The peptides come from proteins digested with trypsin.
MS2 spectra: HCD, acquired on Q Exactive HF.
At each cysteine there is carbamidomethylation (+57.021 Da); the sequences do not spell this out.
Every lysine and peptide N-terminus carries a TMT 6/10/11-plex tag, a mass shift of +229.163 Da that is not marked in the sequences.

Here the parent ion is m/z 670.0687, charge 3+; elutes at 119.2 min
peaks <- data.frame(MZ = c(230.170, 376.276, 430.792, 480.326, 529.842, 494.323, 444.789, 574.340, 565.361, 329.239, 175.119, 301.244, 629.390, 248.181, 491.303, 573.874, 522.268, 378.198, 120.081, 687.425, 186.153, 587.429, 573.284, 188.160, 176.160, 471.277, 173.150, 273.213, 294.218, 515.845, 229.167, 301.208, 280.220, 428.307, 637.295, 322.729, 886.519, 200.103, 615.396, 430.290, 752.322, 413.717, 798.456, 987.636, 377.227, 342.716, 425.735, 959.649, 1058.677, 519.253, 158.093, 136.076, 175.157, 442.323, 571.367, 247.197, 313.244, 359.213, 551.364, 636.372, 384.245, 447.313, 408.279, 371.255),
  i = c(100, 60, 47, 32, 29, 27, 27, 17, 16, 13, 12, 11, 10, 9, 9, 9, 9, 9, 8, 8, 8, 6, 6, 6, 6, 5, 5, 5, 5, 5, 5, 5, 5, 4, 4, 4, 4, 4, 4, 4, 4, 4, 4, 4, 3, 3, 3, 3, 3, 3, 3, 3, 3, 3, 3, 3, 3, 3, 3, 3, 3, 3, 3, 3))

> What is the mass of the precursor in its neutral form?
The m/z less the proton mass (1.00728), all multiplied by 3, is 2007.184 Da.

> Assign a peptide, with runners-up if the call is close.
KGPFVAAQLM[Oxidation]DK 99%

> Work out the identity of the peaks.
120.081 -> immonium F, 230.170 -> whole tag, 294.218 -> b1²⁺, 322.729 -> b2²⁺, 371.255 -> b3²⁺, 376.276 -> y1, 444.789 -> b4²⁺, 491.303 -> y2, 494.323 -> b5²⁺, 529.842 -> b6²⁺, 565.361 -> b7²⁺, 574.340 -> y3-CH4SO, 587.429 -> b1, 629.390 -> b8²⁺, 687.425 -> y4-CH4SO, 886.519 -> y6-CH4SO, 959.649 -> a5, 987.636 -> b5, 1058.677 -> b6

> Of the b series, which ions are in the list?
b1, b2, b3, b4, b5, b6, b7 and b8.

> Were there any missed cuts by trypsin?
1: after K1.

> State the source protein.
Small ribosomal subunit protein uS19c (rps19, Q4G361), residues 7 to 18.

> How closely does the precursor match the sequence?
The deviation from the calculated m/z of 670.0671 is +2.3 ppm.